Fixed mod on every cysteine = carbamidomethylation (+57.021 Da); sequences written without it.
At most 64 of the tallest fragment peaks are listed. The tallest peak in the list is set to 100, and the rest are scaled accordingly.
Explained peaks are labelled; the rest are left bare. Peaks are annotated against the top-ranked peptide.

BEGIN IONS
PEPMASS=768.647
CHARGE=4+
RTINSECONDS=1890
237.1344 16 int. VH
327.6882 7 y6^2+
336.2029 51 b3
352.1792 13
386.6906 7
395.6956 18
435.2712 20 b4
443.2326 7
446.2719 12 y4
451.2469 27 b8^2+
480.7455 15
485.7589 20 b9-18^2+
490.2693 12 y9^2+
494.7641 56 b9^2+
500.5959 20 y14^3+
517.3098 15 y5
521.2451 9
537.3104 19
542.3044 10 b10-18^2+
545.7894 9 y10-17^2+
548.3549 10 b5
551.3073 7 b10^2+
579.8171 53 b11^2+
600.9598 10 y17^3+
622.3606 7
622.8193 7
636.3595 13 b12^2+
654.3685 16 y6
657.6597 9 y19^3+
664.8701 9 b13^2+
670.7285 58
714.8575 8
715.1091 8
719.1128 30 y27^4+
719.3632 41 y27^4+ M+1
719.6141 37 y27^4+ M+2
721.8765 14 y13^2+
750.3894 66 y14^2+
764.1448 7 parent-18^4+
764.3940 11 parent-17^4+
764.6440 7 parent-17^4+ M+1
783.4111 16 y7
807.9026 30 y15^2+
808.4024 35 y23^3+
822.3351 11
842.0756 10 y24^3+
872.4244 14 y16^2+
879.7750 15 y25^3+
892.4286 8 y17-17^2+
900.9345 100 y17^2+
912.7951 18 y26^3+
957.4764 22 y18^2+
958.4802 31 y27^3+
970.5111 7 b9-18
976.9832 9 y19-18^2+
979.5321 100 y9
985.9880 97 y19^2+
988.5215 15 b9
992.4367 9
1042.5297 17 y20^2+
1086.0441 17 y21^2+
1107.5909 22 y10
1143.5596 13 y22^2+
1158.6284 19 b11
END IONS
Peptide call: VVHVLTHDSIGLGEDGPTHQPVEHAASLR (very high)
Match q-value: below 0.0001
Measured neutral mass: 3070.559 Da
Order not fixed by the main ion series: P17-H19, P21-V22, A26-R29

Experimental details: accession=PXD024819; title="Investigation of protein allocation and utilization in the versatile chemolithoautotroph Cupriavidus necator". Organism of origin: Cupriavidus necator H16. The sample: strain: H16 (DSM 428); genome: GCA_000009285.2; material: whole cells; setting: chemostat steady state; medium: minimal medium, ammonium limitation (fructose carbon source); dilution rate: 0.20 per hour. The proteins were cleaved with trypsin. Instrument used: Q Exactive HF. Fragmentation used: HCD.